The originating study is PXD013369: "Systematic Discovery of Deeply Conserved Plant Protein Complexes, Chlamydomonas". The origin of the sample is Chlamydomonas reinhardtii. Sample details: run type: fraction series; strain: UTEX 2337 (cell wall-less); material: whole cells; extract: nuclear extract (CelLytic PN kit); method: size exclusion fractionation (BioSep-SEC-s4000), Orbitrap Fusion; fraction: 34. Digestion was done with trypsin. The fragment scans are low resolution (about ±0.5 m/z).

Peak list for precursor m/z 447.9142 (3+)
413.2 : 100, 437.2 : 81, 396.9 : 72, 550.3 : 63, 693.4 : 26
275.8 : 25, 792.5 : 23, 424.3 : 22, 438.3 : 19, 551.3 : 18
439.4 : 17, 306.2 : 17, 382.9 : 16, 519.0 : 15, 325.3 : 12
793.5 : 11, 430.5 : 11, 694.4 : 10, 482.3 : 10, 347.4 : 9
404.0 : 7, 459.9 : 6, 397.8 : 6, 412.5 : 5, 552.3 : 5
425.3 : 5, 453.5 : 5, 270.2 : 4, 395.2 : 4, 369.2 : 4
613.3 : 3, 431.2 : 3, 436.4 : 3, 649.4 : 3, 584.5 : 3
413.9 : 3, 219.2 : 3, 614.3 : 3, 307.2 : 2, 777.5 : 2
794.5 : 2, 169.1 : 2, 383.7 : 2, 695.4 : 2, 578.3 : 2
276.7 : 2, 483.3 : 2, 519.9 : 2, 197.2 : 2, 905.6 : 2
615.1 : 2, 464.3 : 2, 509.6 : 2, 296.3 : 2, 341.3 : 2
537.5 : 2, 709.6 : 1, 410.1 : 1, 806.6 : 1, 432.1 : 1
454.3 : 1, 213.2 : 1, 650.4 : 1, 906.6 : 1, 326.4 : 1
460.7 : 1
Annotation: 306.2 = y2 +MR, 437.2 = y3 +M, 219.2 = y3^2+, 550.3 = y4 +L, 275.8 = y4^2+, 649.4 = y5 +V, 382.9 = y6^2+ +D, 459.9 = y8^2+ +PG, 424.3 = b4, 578.3 = b6 +PG, 693.4 = b7 +D, 347.4 = b7^2+, 792.5 = b8 +V, 396.9 = b8^2+, 905.6 = b9 +L, 453.5 = b9^2+, 519.0 = b10^2+ +M, 584.5 = b11^2+ +M, 325.3 = b3 or y5^2+, 425.3 = b4 isotope, 438.3 = y3 isotope, 551.3 = y4 isotope, 650.4 = y5 isotope, 694.4 = b7 isotope, 793.5 = b8 isotope, 906.6 = b9 isotope
Call: KPVVPGDVLMMR
Posterior probability: 0.99
Calculated monoisotopic mass: 1340.7308 Da; Intensity explained: 68%; Backbone bonds with an ion: 7 of 11; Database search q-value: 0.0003; Source protein: 3-hydroxyacyl-[acyl-carrier-protein] dehydratase (CHLRE_03g208050v5, A0A2K3DYV4); Residues: 149-160; Order taken from the database: K1-V4, P5-G6